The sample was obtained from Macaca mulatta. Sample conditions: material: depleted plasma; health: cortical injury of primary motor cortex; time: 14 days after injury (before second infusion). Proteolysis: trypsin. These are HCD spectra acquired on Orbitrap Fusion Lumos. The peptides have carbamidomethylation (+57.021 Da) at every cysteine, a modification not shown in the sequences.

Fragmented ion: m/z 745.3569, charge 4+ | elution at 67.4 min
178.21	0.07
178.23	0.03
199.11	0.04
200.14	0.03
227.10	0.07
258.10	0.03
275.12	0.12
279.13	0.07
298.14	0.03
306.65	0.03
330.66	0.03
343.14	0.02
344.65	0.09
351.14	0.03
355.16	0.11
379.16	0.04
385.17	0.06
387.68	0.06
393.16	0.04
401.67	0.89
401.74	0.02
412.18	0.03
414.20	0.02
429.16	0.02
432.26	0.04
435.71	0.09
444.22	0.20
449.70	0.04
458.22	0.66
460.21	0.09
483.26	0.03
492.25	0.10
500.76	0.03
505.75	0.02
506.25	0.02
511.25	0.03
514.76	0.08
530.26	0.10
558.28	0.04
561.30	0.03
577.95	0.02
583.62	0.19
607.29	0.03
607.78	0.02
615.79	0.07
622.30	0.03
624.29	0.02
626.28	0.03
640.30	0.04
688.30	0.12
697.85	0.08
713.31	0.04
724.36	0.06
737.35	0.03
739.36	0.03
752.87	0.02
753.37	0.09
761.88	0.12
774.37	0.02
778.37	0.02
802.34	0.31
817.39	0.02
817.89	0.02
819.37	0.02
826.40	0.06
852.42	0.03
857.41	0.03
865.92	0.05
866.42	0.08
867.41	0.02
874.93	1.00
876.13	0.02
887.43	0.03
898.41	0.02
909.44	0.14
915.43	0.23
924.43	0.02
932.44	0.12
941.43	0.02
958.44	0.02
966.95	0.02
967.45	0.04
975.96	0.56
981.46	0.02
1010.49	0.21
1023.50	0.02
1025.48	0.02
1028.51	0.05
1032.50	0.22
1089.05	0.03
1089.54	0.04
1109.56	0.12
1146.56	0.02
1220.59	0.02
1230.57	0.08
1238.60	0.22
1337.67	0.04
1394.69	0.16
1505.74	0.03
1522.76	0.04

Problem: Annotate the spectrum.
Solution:
| m/z | ion |
|---|---|
| 874.93 | y15^2+ |
| 401.67 | b7^2+ |
| 458.22 | b8^2+ |
| 975.96 | y17^2+ |
| 802.34 | b7 |
| 915.43 | b8 |
| 1238.60 | y10 |
| 1032.50 | y18^2+ |
| 1010.49 | y8 |
| 583.62 | y15^3+ |
| 1394.69 | y12 |
| 909.44 | y7 |
| 275.12 | b2 |
| 932.44 | y16^2+ |
| 1109.56 | y9 |
| 688.30 | b6 |
| 761.88 | y13^2+ |
| 355.16 | int. PEQ |
| 344.65 | b6^2+ |
| 460.21 | b4 |
| 753.37 | y13-NH3^2+ |
| 866.42 | y15-NH3^2+ |
| 514.76 | b9^2+ |
| 697.85 | y12^2+ |
| 1230.57 | b11 |
| 279.13 | b5^2+ |
| 227.10 | int. PE |
| 615.79 | b11^2+ |
| 826.40 | y14^2+ |
| 385.17 | b3-H2O |
| 724.36 | y5 |
| 865.92 | y15-H2O^2+ |
| 1028.51 | b9 |
| 1337.67 | y11 |
| 967.45 | y17-NH3^2+ |
| 1522.76 | y13 |
| 640.30 | int. PEQGVE |
| 1089.54 | y19^2+ isotope |
| 432.26 | y3 |
| 393.16 | b7-NH3^2+ |
| 199.11 | int. PE-CO |
| 449.70 | b8-NH3^2+ |
| 558.28 | b10^2+ |
| 561.30 | y4 |
| 887.43 | a8 |
| 412.18 | int. PEQG |
| 511.25 | int. PEQGV |
| 852.42 | y6 |
| 1089.05 | y19^2+ |
| 817.89 | y14-NH3^2+ |
| 1220.59 | y10-H2O |
| 752.87 | y13-H2O^2+ |
| 506.25 | b9-NH3^2+ |
| 817.39 | y14-H2O^2+ |
| 966.95 | y17-H2O^2+ |
| 505.75 | y8^2+ |
| 414.20 | int. EQGV |
| 1023.50 | y18-H2O^2+ |

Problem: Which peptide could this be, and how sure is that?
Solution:
  HHQGPMNLLSDPEQGVEVTGQYEREK (0.99)

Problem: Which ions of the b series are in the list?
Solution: b2, b4, b5, b6, b7, b8, b9, b10 and b11.

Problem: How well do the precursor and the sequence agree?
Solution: Calc. m/z 745.3570, error -0.1 ppm.